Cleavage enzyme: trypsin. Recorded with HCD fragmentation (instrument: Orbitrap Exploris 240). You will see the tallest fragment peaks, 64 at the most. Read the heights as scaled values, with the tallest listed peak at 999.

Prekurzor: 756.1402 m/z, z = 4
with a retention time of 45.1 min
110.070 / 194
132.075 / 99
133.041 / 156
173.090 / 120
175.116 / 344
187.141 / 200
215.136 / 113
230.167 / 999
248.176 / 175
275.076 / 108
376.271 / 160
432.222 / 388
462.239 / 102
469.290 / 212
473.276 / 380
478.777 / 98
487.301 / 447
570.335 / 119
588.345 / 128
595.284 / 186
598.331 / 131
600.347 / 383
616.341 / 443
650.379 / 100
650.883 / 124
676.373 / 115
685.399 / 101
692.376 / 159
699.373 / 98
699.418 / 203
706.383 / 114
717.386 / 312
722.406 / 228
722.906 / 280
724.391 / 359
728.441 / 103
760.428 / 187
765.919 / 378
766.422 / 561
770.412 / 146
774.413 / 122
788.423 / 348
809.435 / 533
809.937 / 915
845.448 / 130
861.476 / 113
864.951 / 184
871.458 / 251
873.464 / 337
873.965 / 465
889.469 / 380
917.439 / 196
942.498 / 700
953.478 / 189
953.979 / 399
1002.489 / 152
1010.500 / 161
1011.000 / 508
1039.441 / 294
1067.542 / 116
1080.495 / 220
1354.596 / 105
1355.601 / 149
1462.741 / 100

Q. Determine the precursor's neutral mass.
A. Computed: 3020.532 Da. Method: (m/z − 1.00728) × 4.

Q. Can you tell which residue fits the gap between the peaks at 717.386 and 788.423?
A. Peak-to-peak difference 71.037; matches alanine (A), residue mass 71.037.

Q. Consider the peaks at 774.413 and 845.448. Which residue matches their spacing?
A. For a gap of 71.035, the match is alanine (A), with residue mass 71.037.

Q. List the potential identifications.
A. EK[TMT6plex]ETATLNC[Carbamidomethyl]QSSGSK[TMT6plex]PAAQLTWR
Probability: 0.99

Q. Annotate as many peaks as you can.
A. 133.041 = immonium C(cam), 175.116 = y1+, 230.167 = cleaved tag, 462.239 = y3+, 469.290 = b2-H2O+, 487.301 = b2+, 588.345 = a3+, 598.331 = b3-H2O+, 616.341 = b3+, 650.379 = y9++, 650.883 = y9++ isotope, 699.373 = b4-H2O+, 717.386 = b4+, 722.406 = y11++, 722.906 = y11++ isotope, 760.428 = a5+, 765.919 = y12++, 766.422 = y12++ isotope, 770.412 = b5-H2O+, 774.413 = y6+, 788.423 = b5+, 809.435 = y13++, 809.937 = y13++ isotope, 845.448 = y7+, 861.476 = a6+, 864.951 = y14-NH3++, 871.458 = b6-H2O+, 873.464 = y14++, 873.965 = y14++ isotope, 889.469 = b6+, 942.498 = y8+, 953.478 = y15++, 953.979 = y15++ isotope, 1010.500 = y16++

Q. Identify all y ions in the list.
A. y1, y3, y6, y7, y8, y9, y11, y12, y13, y14, y15 and y16.

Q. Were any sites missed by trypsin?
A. Uncut after K2; total 1.

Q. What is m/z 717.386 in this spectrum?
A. That's b4+ at m/z 717.386, in other words the first 4 residues (EKET), charge 1+.